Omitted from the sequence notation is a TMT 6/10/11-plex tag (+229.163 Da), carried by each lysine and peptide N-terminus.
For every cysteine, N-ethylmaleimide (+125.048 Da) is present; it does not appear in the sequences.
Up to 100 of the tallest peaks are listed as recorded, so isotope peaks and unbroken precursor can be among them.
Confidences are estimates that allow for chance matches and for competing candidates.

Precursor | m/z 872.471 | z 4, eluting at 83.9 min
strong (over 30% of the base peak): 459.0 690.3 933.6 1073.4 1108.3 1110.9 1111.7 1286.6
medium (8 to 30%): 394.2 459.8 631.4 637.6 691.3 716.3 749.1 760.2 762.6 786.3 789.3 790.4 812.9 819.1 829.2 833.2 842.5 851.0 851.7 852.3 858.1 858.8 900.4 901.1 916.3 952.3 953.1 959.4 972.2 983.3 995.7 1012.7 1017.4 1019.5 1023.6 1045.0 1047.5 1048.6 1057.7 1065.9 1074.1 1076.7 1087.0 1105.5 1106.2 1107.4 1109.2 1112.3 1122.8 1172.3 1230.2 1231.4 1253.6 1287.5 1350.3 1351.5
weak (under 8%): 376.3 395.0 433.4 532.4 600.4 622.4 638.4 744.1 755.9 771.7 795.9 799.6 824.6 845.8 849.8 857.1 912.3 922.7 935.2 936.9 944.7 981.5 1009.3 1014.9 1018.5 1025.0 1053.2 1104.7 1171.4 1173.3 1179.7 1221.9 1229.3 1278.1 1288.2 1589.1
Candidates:
  DTEDVPMILVGNKCDLEDERVVGK [0.99]
Chemical formula: C142[13C]12H255N34[15N]3O49S2; Bonds covered: 13 of 23; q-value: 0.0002; Observed mass: 3485.855 Da; Residues whose order the peaks leave open: D1-D4, P6-M7, N12-D15, L16-D18
Labelled peaks: y1 376.3, y5++ 394.2, y2 433.4, y6++ 459.0, y3 532.4, y4 631.4, y9++ 637.6, b4 690.3, b4 13C 691.3, b5 789.3, b5 13C 790.4, y19+++ 900.4, y6 916.3, y20+++ 933.6, b20+++ 953.1, b7 1017.4, b7 13C 1018.5, y13++ 1045.0, y14++ 1073.4, y15++ 1122.8, b18++ 1286.6

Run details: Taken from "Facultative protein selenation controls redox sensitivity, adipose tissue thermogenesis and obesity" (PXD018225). Sample source (organism): Mus musculus. Cleaved with trypsin. Acquired on LTQ Orbitrap Velos with CID. Low-resolution MS/MS; allow 0.5 m/z on fragment masses.